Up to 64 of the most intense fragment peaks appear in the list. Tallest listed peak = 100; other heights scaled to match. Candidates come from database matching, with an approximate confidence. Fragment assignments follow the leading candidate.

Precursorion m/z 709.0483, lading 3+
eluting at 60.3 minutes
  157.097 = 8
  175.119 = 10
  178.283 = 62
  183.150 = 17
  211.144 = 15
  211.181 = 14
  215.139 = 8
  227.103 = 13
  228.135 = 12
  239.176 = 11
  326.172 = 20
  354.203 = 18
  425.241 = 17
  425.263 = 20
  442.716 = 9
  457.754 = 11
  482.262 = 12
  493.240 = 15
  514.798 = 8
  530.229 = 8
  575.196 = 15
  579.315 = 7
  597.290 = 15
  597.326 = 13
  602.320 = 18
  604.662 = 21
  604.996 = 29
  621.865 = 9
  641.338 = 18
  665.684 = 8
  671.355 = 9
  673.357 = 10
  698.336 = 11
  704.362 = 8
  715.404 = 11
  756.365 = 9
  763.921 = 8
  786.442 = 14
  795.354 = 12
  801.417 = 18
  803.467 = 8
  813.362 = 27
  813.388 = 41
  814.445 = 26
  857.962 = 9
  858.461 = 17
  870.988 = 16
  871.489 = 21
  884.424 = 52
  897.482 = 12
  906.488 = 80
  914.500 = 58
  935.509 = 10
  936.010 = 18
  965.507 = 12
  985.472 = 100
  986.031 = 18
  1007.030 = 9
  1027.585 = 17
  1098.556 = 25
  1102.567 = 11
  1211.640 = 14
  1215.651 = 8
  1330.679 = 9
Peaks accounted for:
  985.472 y9
  914.500 b8
  884.424 y8
  813.388 y7
  1098.556 y10
  326.172 internal-PID
  425.263 y3
  641.338 y5
  602.320 b5
  1027.585 b9
  183.150 a2
  211.144 b2
  493.240 y9 2+
  786.442 b7
  1211.640 y11
  897.482 b8-NH3
  715.404 b6
  175.119 y1
  673.357 internal-PIDYLA
  756.365 y6
  442.716 y8 2+
  671.355 y18 3+
  215.139 internal-LT
Top candidate: IPIDYLAQLLTAGDTDHIR, 98%
Modified residues: none
Monoisotopic mass: 2124.1215 Da
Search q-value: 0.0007
Measured neutral mass: 2124.123 Da
Residues whose order the peaks leave open: I3-Y5, T15-D16, H17-I18

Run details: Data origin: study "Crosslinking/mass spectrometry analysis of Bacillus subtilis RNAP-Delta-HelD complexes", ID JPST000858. The sample: organism: Bacillus subtilis; material: purified RNA polymerase complex; genotype: RNAP from helD and rpoE (delta) deletion strain; treatment: HelD added; extract: SEC-enriched crosslinked peptides; fraction: SEC fraction 6. Proteins were proteolysed with trypsin. What were the spectra measured on? Orbitrap Fusion Lumos.